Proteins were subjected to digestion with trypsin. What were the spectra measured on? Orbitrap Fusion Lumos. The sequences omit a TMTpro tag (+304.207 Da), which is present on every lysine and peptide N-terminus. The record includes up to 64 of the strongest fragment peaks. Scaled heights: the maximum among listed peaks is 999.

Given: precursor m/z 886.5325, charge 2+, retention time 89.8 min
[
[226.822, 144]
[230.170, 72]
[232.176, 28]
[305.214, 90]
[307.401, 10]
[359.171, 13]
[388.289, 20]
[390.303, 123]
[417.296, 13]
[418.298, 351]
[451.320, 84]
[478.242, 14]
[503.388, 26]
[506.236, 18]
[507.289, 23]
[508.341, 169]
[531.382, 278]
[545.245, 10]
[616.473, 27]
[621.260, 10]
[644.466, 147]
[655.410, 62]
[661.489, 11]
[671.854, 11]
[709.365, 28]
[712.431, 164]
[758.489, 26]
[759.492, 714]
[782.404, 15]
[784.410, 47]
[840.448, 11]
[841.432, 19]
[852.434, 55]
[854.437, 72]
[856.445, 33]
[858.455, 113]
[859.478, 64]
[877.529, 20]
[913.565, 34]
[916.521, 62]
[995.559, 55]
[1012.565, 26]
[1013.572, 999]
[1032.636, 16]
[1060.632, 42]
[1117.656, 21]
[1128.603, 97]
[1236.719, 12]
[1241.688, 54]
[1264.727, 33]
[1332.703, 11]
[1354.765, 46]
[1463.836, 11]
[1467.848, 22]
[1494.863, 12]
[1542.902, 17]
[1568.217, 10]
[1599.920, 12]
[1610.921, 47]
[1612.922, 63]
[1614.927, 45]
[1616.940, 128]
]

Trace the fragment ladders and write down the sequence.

Taking the precursor at m/z 886.5325 with its charge of 2+, we get a neutral mass of 1771.050 Da.

y series, read from the C-terminus, starting from water plus a proton (19.018):
y1 451.320: +432.302 = K(+304.21)
y2 508.341: +57.021 = G
y3 655.410: +147.069 = F
y4 712.431: +57.021 = G
y6 916.521: +204.090 = possibly F + G
y7 1013.572: +97.051 = P
y8 1128.603: +115.031 = D
y9 1241.688: +113.085 = L/I
y10 1354.765: +113.077 = L/I
From: last y ion; to: whole peptide (MH+); difference: 417.29 = L/I with the terminal +304.21

b ladder (N-terminus first), start = proton (1.007):
b1 418.298: +417.291 = L/I with the terminal +304.21
b2 531.382: +113.084 = L/I
b3 644.466: +113.084 = L/I
b4 759.492: +115.026 = D
b6 913.565: +154.073 = possibly G + P
b7 1060.632: +147.067 = F
b8 1117.656: +57.024 = G
b9 1264.727: +147.071 = F
The whole peptide (MH+ - H2O) lies 489.32 above the last b ion, matching possibly G + K(+304.21)

Joining the ladders at b 913.565 and y 916.521: 57.02 = G

LLLDPGFGFGK, calculated mass 1771.053 Da, is the peptide that was matched. These steps cannot tell L from I.

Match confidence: 99%
Fragment annotation: 305.214 -> cleaved tag, 359.171 -> internal PGFG, 390.303 -> a1, 418.298 -> b1, 451.320 -> y1, 503.388 -> a2, 506.236 -> internal PGFGF, 507.289 -> y7^2, 508.341 -> y2, 531.382 -> b2, 616.473 -> a3, 644.466 -> b3, 655.410 -> y3, 712.431 -> y4, 759.492 -> b4, 877.529 -> parent-H2O^2, 913.565 -> b6, 916.521 -> y6, 1013.572 -> y7, 1032.636 -> a7, 1060.632 -> b7, 1117.656 -> b8, 1128.603 -> y8, 1241.688 -> y9, 1264.727 -> b9, 1354.765 -> y10